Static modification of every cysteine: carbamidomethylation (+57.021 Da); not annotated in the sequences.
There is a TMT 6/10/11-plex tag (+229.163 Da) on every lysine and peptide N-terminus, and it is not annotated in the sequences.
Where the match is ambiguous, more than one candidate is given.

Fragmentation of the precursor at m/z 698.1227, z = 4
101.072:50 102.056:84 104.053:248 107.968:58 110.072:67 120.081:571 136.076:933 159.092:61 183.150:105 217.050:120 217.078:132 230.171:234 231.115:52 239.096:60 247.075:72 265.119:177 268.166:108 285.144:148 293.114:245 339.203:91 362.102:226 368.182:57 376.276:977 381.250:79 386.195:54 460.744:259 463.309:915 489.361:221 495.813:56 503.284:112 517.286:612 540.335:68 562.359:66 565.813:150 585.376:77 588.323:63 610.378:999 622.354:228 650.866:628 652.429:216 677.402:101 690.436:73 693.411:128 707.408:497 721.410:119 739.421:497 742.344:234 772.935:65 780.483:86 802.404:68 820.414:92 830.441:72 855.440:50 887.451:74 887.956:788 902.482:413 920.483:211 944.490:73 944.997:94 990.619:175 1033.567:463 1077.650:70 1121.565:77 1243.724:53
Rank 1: PGGVHQDLPLGLMDDIYEFSK (0.99)
PTMs: only the fixed ones
Calculated mass: 2788.4511 Da
Intensity explained: 80%
Order taken from the database: P1-V4, Q6-D7
Matched peaks: y1 at 376.28; y2 at 463.31; y3 at 610.38; y4 at 739.42; y5 at 902.48; b4 at 540.34; b5 at 677.40; b5 2+ at 339.20; b7 at 920.48; b7 2+ at 460.74; b8 at 1033.57; b8 2+ at 517.29; b9 2+ at 565.81; b10 2+ at 622.35; b11 2+ at 650.87; b12 2+ at 707.41; b13 2+ at 772.94; b14 2+ at 830.44; b15 2+ at 887.96; b16 2+ at 944.49; y4-H2O at 721.41; internal MD at 247.08; internal YE-CO at 265.12; internal PLG at 268.17; internal YE at 293.11; internal MDD at 362.10; internal LPLG at 381.25; imm Q at 101.07; imm E at 102.06; imm M at 104.05; imm H at 110.07; imm F at 120.08; imm Y at 136.08; cleaved tag at 230.17; b16 2+ iso1 at 945.00

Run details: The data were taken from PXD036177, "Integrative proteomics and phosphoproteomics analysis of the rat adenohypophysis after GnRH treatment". The sample was taken from Rattus norvegicus. Recorded for this sample: material: adenohypophysis; multiplexed conditions: negative control and GnRH (gonadorelin) treated. The proteins had been digested by trypsin. These are HCD spectra acquired on Q Exactive HF.